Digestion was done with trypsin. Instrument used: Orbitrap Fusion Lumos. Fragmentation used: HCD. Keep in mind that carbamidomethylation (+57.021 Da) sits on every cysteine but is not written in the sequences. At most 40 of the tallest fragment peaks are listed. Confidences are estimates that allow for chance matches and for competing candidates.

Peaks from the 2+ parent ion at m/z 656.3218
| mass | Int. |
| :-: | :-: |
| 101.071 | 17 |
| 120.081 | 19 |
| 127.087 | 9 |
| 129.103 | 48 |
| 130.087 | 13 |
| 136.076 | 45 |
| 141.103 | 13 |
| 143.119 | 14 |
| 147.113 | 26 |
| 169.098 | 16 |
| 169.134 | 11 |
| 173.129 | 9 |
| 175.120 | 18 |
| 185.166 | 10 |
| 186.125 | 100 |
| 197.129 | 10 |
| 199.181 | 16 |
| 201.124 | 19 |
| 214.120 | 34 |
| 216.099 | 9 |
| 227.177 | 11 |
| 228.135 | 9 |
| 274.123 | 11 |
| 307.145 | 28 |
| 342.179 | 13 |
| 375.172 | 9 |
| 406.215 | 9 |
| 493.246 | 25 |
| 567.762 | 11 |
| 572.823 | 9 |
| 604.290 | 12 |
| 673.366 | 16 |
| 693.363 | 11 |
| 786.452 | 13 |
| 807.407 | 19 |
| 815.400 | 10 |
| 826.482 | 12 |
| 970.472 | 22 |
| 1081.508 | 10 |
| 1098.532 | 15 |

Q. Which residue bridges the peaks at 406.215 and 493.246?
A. The two peaks differ by 87.031; this matches serine (S), residue mass 87.032.

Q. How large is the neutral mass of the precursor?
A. The neutral mass is 1310.629 Da, from (m/z − 1.00728) × 2.

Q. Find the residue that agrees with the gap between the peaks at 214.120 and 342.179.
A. Gap 128.059: glutamine (Q), residue mass 128.059.

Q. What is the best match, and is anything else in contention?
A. NVQYNSLSVCK (prob. 0.99)

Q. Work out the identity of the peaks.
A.
147.11	y1+
307.15	y2+
406.22	y3+
493.25	y4+
693.36	y6+
807.41	y7+
970.47	y8+
1098.53	y9+
214.12	b2+
342.18	b3+
129.10	y1-H2O+
130.09	y1-NH3+
1081.51	y9-NH3+
186.13	a2+
173.13	int. SL-CO
201.12	int. SL
228.14	int. VQ
101.07	Q immonium
136.08	Y immonium

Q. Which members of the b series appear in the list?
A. b2 and b3.